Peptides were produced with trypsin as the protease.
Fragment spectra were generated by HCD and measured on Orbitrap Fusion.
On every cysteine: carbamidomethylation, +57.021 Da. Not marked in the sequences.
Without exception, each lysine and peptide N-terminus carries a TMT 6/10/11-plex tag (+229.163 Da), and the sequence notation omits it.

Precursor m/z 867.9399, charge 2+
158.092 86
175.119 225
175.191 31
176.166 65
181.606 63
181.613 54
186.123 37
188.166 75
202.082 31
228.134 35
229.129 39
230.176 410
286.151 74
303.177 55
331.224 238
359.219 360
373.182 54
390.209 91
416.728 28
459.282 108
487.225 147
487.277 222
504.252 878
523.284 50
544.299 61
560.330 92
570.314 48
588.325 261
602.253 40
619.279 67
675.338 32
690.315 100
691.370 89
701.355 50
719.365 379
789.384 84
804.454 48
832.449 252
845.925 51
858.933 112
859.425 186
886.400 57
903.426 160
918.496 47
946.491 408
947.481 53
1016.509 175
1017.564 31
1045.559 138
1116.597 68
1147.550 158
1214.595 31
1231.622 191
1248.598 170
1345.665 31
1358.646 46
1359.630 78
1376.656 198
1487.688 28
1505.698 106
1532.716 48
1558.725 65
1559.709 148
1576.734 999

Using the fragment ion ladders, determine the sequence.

Neutral mass 1733.865 Da (precursor m/z 867.9399, 2+).

The y series is read from the C-terminus and starts from water plus a proton (19.018):
y1 175.119: +156.101 = R
y ion 303.177: +128.058 = a gap that could be Q, or A + G
y ion 390.209: +87.032 = S
y ion 504.252: +114.043 = N
y ion 619.279: +115.027 = D
y ion 690.315: +71.036 = A
y ion 789.384: +99.069 = V
y ion 903.426: +114.042 = N
y ion 1016.509: +113.083 = L/I
y ion 1147.550: +131.041 = M
y ion 1248.598: +101.048 = T
y ion 1376.656: +128.058 = Q
MH+ - last y ion: 358.22 = E with the terminal +229.16

Series: b; read from: N-terminus; start: a proton (1.007):
b ion 719.365: +718.358 = a stretch that the mass alone does not identify
b ion 832.449: +113.084 = L/I
b ion 946.491: +114.042 = N
b ion 1045.559: +99.068 = V
b ion 1116.597: +71.038 = A
b ion 1231.622: +115.025 = D
b ion 1345.665: +114.043 = N

Putting the steps together: EQTMLNVADNS(128.058 Da)R. This is not a full sequence. Any L could be I.

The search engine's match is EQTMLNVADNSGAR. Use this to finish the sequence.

128.058 Da is GA, whose residues add up to 128.059.
Calculated mass 1733.857 Da; observed 1733.865 Da.

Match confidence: 0.99
Assigned peaks: 504.252 -> y5 | 946.491 -> b6 | 719.365 -> b4 | 832.449 -> b5 | 175.119 -> y1 | 1376.656 -> y13 | 1231.622 -> b9 | 859.425 -> parent-17(2+) | 1016.509 -> y10 | 1248.598 -> y12 | 903.426 -> y9 | 1147.550 -> y11 | 487.225 -> y5-17 | 1045.559 -> b7 | 858.933 -> parent-18(2+) | 690.315 -> y7 | 390.209 -> y4 | 158.092 -> y1-17 | 789.384 -> y8 | 1359.630 -> y13-17 | 286.151 -> y3-17 | 1116.597 -> b8 | 619.279 -> y6 | 886.400 -> y9-17 | 303.177 -> y3 | 373.182 -> y4-17 | 701.355 -> b4-18 | 918.496 -> a6 | 1358.646 -> y13-18 | 602.253 -> y6-17 | 229.129 -> y2-17 | 228.134 -> internal-LN | 1017.564 -> a7 | 1214.595 -> b9-17 | 1345.665 -> b10 | 202.082 -> internal-NS